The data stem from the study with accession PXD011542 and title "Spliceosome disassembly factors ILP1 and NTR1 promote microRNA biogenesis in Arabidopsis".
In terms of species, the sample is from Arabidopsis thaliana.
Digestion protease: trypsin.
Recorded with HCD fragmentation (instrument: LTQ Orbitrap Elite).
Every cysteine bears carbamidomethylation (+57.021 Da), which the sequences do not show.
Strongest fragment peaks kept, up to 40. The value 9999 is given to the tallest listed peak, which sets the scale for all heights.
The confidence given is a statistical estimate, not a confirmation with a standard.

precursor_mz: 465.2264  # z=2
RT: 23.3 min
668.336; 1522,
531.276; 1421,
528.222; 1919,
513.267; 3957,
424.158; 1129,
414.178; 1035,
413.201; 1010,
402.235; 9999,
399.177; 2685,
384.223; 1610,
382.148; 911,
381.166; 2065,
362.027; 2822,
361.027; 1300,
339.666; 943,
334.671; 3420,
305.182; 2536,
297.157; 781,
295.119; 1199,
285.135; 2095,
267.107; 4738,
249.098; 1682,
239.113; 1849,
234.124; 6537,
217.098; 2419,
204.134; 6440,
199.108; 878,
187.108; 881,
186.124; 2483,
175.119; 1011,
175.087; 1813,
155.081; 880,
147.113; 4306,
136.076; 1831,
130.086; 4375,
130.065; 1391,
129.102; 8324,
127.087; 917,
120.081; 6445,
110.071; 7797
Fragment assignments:
mz,ion
402.235,y4
129.102,y1-H2O
110.071,immonium H
234.124,a2
120.081,immonium F
204.134,y2
267.107,int HE
130.086,y1-NH3
147.113,y1
513.267,y5-H2O
334.671,y6++
399.177,b3
305.182,y3
186.124,y2-H2O
285.135,int FH
381.166,b3-H2O
528.222,b4
239.113,int HE-CO
249.098,int HE-H2O
384.223,y4-H2O
668.336,y6
531.276,y5
414.178,int FHE
382.148,b3-NH3
187.108,y2-NH3
199.108,int PT
Plausible peptides:
* NFHEPTGK | 99%
Formula: C41H60N12O13 | Mass error: -2.2 ppm | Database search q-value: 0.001 | Neutral mass: 928.438 Da | Order taken from the database: N1-F2